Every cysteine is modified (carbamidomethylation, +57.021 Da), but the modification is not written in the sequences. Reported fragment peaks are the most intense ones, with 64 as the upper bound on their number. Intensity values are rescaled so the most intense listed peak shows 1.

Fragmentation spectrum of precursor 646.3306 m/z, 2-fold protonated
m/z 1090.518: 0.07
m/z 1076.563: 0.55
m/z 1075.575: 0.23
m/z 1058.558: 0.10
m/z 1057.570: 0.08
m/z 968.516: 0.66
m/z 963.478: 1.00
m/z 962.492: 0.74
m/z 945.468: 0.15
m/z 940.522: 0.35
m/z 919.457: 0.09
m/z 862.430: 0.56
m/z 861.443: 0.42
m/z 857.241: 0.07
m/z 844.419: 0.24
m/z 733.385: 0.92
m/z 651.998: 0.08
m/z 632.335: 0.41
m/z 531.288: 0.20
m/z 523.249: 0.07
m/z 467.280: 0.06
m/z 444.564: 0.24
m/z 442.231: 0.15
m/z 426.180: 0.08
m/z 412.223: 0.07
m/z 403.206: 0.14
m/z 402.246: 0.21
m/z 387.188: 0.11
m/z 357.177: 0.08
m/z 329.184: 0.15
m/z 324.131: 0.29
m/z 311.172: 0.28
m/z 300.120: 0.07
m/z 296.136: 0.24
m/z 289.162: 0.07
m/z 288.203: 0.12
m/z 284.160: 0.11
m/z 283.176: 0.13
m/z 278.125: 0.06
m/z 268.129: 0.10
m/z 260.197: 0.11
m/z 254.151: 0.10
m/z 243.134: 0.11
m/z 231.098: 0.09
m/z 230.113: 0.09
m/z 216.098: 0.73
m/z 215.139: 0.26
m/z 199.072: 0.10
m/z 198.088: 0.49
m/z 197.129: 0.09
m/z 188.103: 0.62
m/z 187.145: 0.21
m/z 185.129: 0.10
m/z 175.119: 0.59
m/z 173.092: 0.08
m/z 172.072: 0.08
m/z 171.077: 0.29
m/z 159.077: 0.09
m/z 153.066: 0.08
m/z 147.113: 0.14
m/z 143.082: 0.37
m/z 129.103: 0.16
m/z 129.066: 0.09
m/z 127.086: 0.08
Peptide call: NTLTQ[Deamidated]TTENLR - low; alternatively NTLTQTTENLR as its M+1 isotope - very low
Protein match: Desmoplakin (DSP, P15924)
Residues: 1414-1424
Precursor neutral mass: 1290.647 Da
Annotation (first sequence): 963.478: y8; 733.385: y6; 216.098: b2; 188.103: a2; 175.119: y1; 862.430: y7; 1076.563: y9; 198.088: b2-H2O; 632.335: y5; 311.172: b3-H2O; 215.139: TL internal; 844.419: y7-H2O; 187.145: TL-CO internal; 402.246: y3; 531.288: y4; 945.468: y8-H2O; 329.184: b3; 288.203: y2; 199.072: b2-NH3; 1058.558: y9-H2O; 197.129: TL-H2O internal; 231.098: TQ[Deamidated] internal; 357.177: ENL internal; 412.223: b4-H2O

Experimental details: This sample is of Homo sapiens origin. The sample: clinical group: histologically normal; time: adult; material: esophagus; extract: basic reversed-phase peptide fractionation; method: basic reversed-phase fractionation, LTQ Orbitrap Elite; fraction: 19. The proteins had been digested by trypsin. The experiment used HCD for fragmentation.